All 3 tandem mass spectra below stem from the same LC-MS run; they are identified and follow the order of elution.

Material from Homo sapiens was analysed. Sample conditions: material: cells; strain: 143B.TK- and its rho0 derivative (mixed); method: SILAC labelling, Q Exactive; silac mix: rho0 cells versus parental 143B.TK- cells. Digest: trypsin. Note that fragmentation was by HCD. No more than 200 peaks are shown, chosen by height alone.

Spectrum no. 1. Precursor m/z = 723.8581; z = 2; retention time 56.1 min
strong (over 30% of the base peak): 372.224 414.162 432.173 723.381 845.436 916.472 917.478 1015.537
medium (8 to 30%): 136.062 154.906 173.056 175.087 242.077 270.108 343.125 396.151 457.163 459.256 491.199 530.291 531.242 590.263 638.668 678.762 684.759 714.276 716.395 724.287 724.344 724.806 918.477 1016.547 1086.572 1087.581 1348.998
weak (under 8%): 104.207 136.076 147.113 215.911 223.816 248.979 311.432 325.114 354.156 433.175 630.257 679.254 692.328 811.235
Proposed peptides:
* N[+0.9840]GSTAVAESVASPQK - 99%
Calculated mass: 1445.6998 Da; Backbone bonds with an ion: 10 of 14
Peak assignments: 916.472 = y9; 917.478 = y9+i; 414.162 = b5-18; 432.173 = b5; 372.224 = y3; 1015.537 = y10; 845.436 = y8; 459.256 = y4; 1086.572 = y11; 716.395 = y7; 918.477 = y9+2i; 530.291 = y5; 343.125 = b4-18; 531.242 = b6; 1016.547 = y10+i; 242.077 = b3-18; 173.056 = b2; 1087.581 = y11+i; 433.175 = b5+i; 147.113 = y1

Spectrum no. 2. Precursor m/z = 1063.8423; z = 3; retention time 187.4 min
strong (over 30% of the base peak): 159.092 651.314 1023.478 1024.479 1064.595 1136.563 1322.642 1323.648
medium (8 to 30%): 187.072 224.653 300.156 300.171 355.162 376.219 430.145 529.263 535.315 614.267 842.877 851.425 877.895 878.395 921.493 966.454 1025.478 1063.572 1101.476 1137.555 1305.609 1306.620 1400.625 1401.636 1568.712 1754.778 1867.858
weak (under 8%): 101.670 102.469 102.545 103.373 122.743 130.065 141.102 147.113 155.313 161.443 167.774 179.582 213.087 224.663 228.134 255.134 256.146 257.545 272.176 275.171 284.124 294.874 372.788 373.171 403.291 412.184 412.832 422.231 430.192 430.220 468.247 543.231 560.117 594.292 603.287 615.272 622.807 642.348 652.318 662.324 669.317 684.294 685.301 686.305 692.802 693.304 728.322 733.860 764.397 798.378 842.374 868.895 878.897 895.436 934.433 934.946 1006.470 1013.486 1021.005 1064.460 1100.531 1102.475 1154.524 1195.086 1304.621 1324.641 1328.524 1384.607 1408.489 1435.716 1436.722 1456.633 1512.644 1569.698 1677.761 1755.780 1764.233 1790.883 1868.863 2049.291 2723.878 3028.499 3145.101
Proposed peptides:
* DALPSGGAGSSLSQGDPDAAIWLGDSLGSMTQK - 99%
Calculated mass: 3188.4932 Da; Backbone bonds with an ion: 18 of 32
Peak assignments: 1023.478 = y10; 1322.642 = y12; 159.092 = imm(W); 1136.563 = y11; 1024.479 = y10+i; 1323.648 = y12+i; 651.314 = y6; 1306.620 = y12-17+i; 187.072 = b2; 1305.609 = y12-17; 300.171 = internal-IW; 376.219 = y3; 1754.778 = b20; 1867.858 = b21; 1025.478 = y10+2i; 355.162 = internal-PDAA; 851.425 = y8; 300.156 = b3; 966.454 = y9; 1400.625 = b16; 1401.636 = b16+i; 1324.641 = y12+2i; 1304.621 = y12-18; 272.176 = internal-IW-28; 669.317 = b8; 594.292 = y5; 1868.863 = b21+i; 213.087 = internal-DP; 1755.780 = b20+i; 1013.486 = b12; 764.397 = y7; 468.247 = internal-PDAAI; 1100.531 = b13; 284.124 = internal-PDA; 652.318 = y6+i; 147.113 = y1; 1436.722 = y13+i; 1435.716 = y13; 895.436 = y17^2; 275.171 = y2; 373.171 = internal-LGDS

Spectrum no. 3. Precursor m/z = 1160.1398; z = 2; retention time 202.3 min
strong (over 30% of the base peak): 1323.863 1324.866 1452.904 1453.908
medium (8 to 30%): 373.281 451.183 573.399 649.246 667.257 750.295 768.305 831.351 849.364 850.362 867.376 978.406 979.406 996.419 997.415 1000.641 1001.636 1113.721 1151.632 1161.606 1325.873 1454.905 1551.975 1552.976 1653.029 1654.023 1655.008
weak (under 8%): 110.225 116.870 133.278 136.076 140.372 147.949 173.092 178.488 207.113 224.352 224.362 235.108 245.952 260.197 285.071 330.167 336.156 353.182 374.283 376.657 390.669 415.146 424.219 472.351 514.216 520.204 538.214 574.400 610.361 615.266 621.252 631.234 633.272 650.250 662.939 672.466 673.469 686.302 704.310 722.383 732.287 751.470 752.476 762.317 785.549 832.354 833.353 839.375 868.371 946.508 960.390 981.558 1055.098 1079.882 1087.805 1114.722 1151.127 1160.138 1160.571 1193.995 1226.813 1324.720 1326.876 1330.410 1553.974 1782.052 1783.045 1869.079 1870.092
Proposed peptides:
* YATDSETVEPIISQLVTVLLK - 99%
Calculated mass: 2318.2621 Da; Backbone bonds with an ion: 17 of 20
Peak assignments: 1323.863 = y12; 1324.866 = y12+i; 1452.904 = y13; 1453.908 = y13+i; 1325.873 = y12+2i; 1551.975 = y14; 849.364 = b8-18; 1454.905 = y13+2i; 373.281 = y3; 996.419 = b9; 978.406 = b9-18; 750.295 = b7-18; 1654.023 = y15+i; 1653.029 = y15; 1552.976 = y14+i; 1000.641 = y9; 867.376 = b8; 573.399 = y5; 451.183 = b4; 667.257 = b6; 1113.721 = y10; 649.246 = b6-18; 768.305 = b7; 1151.632 = p-17^2; 997.415 = b9+i; 850.362 = b8-18+i; 979.406 = b9-18+i; 1001.636 = y9+i; 1782.052 = y16; 1783.045 = y16+i; 235.108 = b2; 1553.974 = y14+2i; 785.549 = y7; 336.156 = b3; 1160.138 = p^2; 260.197 = y2; 574.400 = y5+i; 839.375 = a8; 136.076 = imm(Y); 672.466 = y6; 650.250 = b6-18+i; 1114.722 = y10+i; 520.204 = b5-18; 1151.127 = p-18^2; 1326.876 = y12+3i; 1226.813 = y11; 538.214 = b5; 374.283 = y3+i; 207.113 = a2; 673.469 = y6+i; 330.167 = internal-ETV; 472.351 = y4; 173.092 = internal-AT